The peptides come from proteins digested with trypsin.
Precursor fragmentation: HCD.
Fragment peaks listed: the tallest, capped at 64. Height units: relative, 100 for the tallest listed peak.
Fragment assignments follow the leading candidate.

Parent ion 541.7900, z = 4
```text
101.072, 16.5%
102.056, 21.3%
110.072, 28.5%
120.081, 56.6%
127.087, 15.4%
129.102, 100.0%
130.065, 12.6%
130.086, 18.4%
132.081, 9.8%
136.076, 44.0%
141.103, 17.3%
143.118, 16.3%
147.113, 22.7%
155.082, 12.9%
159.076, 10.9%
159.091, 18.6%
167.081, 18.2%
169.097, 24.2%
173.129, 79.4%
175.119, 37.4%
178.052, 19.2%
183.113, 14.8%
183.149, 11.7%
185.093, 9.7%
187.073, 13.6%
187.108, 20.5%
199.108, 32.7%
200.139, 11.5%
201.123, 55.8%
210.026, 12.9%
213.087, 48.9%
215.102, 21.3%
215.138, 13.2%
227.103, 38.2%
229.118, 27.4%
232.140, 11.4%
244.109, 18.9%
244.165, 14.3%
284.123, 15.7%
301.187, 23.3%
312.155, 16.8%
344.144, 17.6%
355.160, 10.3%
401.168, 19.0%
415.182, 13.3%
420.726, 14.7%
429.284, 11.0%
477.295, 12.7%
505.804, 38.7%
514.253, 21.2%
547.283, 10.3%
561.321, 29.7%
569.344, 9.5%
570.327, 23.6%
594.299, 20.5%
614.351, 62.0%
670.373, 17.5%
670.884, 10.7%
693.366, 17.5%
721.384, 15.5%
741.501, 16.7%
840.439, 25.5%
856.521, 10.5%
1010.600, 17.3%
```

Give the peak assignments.
102.056 imm E; 129.102 y1-H2O; 130.086 y1-NH3; 147.113 y1; 187.108 a2; 215.102 b2; 244.165 y2; 284.123 DAP internal; 301.187 y3; 312.155 PDV internal; 344.144 DID internal; 415.182 DIDA internal; 429.284 y4; 477.295 y9(2+); 505.804 y10(2+); 514.253 b5; 561.321 y11-H2O(2+); 570.327 y11(2+); 670.373 y13(2+); 741.501 y7; 856.521 y8; 1010.600 y10

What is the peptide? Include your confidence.
VDIDAPDVSIEGPDAKLKGPK
Probability correct: 90%

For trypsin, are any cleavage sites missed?
2; cleavage was missed after K16 and K18.